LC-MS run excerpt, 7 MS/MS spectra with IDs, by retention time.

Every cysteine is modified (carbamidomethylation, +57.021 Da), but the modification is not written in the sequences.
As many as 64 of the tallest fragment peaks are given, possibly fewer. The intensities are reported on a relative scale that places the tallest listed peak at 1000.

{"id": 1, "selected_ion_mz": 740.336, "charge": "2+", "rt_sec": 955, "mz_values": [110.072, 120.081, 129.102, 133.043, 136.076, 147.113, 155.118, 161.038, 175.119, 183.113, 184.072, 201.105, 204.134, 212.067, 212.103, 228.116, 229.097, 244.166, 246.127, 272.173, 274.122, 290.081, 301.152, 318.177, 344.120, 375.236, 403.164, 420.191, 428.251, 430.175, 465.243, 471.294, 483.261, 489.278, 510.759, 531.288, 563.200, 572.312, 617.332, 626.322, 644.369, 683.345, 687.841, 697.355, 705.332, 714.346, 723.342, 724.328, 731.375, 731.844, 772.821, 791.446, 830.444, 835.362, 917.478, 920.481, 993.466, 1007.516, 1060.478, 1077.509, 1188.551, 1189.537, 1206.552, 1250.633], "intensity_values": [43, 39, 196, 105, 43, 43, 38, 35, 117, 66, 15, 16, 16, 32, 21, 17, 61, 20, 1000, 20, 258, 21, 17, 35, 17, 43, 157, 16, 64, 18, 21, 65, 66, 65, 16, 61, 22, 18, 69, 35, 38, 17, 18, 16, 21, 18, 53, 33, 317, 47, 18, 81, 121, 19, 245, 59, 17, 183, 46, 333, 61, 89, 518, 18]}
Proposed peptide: CIECSVNQNSIR, probability 99%
Observed mass: 1478.657 Da
What each peak is:
133.043 → a1
175.119 → y1
246.127 → a2
274.122 → b2
290.081 → EC internal
301.152 → SVN internal
375.236 → y3
403.164 → b3
489.278 → y4
563.200 → b4
617.332 → y5
714.346 → y6-NH3
731.375 → y6
830.444 → y7
917.478 → y8
1060.478 → y9-NH3
1077.509 → y9
1188.551 → y10-H2O
1206.552 → y10

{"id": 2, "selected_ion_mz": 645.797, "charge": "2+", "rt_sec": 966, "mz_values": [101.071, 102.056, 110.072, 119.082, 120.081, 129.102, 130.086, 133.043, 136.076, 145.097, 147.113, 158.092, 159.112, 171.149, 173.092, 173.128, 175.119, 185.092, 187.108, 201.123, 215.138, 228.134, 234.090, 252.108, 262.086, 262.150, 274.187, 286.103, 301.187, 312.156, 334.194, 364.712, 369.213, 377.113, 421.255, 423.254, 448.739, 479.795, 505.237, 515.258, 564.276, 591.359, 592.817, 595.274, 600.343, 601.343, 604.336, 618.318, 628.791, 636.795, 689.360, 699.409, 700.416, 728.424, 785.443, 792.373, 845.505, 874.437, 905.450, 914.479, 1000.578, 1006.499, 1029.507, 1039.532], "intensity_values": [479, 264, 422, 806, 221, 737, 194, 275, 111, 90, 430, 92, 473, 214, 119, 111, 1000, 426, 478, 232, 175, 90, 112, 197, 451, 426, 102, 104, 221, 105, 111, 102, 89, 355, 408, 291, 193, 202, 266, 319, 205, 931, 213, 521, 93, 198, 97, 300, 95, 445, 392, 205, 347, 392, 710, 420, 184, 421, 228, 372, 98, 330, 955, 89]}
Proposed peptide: TCDEGHGIFVR, probability 99%
Observed mass: 1289.579 Da
What each peak is:
102.056 → imm E
110.072 → imm H
120.081 → imm F
133.043 → imm C(cam)
158.092 → y1-NH3
175.119 → y1
234.090 → a2
252.108 → GHG internal
262.086 → b2
274.187 → y2
364.712 → y6²⁺
377.113 → b3
421.255 → y3
448.739 → y8-H2O²⁺
515.258 → y9²⁺
591.359 → y5
595.274 → y10²⁺
636.795 → prec-H2O²⁺
728.424 → y6
785.443 → y7
914.479 → y8
1029.507 → y9

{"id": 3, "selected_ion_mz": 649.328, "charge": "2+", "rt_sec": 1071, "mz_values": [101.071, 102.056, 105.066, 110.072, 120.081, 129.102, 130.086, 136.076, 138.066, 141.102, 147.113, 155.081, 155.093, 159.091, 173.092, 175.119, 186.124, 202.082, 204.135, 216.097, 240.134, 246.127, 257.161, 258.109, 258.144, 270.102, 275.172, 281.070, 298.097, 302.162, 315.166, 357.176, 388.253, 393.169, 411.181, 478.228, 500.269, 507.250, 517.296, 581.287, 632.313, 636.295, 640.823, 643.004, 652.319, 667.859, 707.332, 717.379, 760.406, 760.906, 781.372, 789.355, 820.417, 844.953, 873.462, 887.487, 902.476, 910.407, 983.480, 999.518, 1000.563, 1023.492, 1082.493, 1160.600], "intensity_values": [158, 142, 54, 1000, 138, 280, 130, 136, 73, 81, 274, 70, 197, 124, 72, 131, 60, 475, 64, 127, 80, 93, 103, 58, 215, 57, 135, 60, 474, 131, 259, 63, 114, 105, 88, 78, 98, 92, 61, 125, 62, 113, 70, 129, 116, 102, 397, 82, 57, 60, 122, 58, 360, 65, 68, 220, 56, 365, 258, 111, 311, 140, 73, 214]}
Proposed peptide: HCLGLAEEIQK, probability 90%
Observed mass: 1296.641 Da
What each peak is:
101.071 → imm Q
102.056 → imm E
110.072 → imm H
129.102 → y1-H2O
130.086 → y1-NH3
147.113 → y1
257.161 → y2-H2O
258.144 → y2-NH3
270.102 → a2
275.172 → y2
298.097 → b2
315.166 → y5-NH3²⁺
388.253 → y3
393.169 → b3-H2O
411.181 → b3
500.269 → y4-NH3
517.296 → y4
581.287 → b5
640.823 → prec-NH3²⁺
652.319 → b6
717.379 → y6
781.372 → b7
887.487 → y8
910.407 → b8
1000.563 → y9
1023.492 → b9
1160.600 → y10

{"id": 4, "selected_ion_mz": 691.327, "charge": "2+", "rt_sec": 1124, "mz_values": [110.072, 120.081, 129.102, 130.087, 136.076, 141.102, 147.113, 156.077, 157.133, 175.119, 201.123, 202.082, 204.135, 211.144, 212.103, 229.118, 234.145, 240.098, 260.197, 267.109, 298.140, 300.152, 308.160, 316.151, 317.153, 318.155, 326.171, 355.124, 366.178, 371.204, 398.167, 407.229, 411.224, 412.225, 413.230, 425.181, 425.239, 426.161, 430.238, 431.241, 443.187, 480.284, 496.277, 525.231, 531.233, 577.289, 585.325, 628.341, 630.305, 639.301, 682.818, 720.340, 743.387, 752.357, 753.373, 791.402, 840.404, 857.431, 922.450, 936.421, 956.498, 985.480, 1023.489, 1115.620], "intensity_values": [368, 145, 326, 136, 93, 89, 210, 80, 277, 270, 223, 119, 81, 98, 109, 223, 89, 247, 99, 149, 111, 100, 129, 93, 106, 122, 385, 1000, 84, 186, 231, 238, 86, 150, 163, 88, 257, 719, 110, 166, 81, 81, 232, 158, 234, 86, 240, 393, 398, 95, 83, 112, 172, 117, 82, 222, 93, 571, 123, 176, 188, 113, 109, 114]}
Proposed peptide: [Gln->pyro-Glu]-QQDAVNIVCHSK, probability 99%
Observed mass: 1380.639 Da
What each peak is:
110.072 → imm H
129.102 → y1-H2O
130.087 → y1-NH3
147.113 → y1
212.103 → a2
234.145 → y2
240.098 → b2
355.124 → b3
371.204 → y3
398.167 → a4
426.161 → b4
525.231 → b5
531.233 → y4
630.305 → y5
682.818 → prec-NH3²⁺
743.387 → y6
752.357 → b7
840.404 → y7-NH3
857.431 → y7
956.498 → y8

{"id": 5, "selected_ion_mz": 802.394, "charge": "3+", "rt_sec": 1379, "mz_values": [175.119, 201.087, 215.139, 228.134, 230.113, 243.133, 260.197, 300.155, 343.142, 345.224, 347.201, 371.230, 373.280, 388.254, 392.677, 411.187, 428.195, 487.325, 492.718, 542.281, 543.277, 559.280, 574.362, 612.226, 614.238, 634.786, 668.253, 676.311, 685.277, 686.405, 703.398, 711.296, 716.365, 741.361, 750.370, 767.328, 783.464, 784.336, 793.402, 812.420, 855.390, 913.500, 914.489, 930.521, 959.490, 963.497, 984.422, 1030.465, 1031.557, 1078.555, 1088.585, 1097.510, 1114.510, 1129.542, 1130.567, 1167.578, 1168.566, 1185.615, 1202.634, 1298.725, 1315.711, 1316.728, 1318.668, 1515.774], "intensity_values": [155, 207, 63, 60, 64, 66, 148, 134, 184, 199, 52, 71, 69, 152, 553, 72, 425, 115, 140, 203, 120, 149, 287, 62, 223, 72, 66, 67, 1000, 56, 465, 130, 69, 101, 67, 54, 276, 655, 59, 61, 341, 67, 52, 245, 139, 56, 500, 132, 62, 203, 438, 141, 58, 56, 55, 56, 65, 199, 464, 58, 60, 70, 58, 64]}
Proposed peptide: [Acetyl]-M[Oxidation]ESADQAVAELNGTQVESVQLK, probability 90%
Observed mass: 2404.160 Da
What each peak is:
260.197 → y2
300.155 → VAE internal
371.230 → y3-NH3
388.254 → y3
487.325 → y4
574.362 → y5
703.398 → y6
913.500 → y8-NH3
930.521 → y8
1031.557 → y9
1088.585 → y10
1185.615 → y11-NH3
1202.634 → y11
1315.711 → y12
1515.774 → y14

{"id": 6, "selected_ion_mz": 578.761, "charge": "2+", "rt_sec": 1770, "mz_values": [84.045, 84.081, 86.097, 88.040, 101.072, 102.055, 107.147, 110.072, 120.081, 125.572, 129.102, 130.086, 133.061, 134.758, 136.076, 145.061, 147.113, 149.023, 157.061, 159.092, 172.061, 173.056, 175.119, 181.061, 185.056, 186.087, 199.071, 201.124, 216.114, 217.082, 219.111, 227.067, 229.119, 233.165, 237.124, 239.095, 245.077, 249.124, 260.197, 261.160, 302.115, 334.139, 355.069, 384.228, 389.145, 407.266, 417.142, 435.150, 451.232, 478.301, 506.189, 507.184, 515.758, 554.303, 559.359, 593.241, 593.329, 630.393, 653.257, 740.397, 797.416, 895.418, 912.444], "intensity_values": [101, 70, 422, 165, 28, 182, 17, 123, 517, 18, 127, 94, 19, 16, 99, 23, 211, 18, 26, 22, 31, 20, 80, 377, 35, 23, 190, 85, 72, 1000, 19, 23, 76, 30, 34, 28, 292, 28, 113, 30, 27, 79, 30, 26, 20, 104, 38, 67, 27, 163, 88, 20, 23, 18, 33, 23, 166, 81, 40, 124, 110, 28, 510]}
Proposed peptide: DEN[Deamidated]GFDAFLK, probability 99%
Observed mass: 1155.507 Da
What each peak is:
84.045 → imm E-H2O
84.081 → imm K-NH3
86.097 → imm L/I
88.040 → a1
102.055 → imm E
120.081 → imm F
129.102 → y1-H2O
130.086 → y1-NH3
145.061 → N[Deamidated]G-CO internal
147.113 → y1
173.056 → N[Deamidated]G internal
217.082 → a2
219.111 → AF internal
227.067 → b2-H2O
233.165 → FL-CO internal
245.077 → b2
260.197 → y2
261.160 → FL internal
334.139 → FDA internal
407.266 → y3
435.150 → N[Deamidated]GFD internal
478.301 → y4
593.329 → y5
740.397 → y6
797.416 → y7
895.418 → y8-NH3
912.444 → y8

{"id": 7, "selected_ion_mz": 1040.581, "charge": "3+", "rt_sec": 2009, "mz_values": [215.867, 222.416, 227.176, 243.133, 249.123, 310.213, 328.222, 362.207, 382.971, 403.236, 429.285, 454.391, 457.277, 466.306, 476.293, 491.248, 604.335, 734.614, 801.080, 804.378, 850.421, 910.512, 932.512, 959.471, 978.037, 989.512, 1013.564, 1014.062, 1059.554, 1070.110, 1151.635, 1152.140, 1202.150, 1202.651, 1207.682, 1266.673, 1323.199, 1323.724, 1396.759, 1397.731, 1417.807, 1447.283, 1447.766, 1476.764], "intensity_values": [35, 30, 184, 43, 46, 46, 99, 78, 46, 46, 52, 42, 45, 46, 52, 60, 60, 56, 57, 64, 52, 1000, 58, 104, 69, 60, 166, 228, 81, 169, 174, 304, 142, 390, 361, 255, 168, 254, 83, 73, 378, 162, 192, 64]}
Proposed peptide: ILTFLETYLASGHQKPLPTVPGGLSPVQR, probability 90%
Observed mass: 3118.721 Da
What each peak is:
227.176 → b2
243.133 → LE internal
249.123 → TF internal
310.213 → b3-H2O
328.222 → b3
362.207 → LTF internal
457.277 → b4-H2O
491.248 → TFLE internal
604.335 → y12²⁺
910.512 → y9
978.037 → y19²⁺
1013.564 → y20²⁺
1014.062 → y20²⁺+i
1070.110 → y21²⁺
1151.635 → y22²⁺
1152.140 → y22²⁺+i
1202.150 → y23²⁺
1202.651 → b23-NH3²⁺
1207.682 → y12
1266.673 → y24²⁺
1323.199 → y25²⁺
1396.759 → y26²⁺
1417.807 → y14
1447.283 → y27²⁺

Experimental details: The sample comes from Homo sapiens. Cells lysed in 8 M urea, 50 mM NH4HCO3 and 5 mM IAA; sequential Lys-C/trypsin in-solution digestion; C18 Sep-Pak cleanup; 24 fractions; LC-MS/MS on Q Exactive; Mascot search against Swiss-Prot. Fragmentation was carried out by HCD.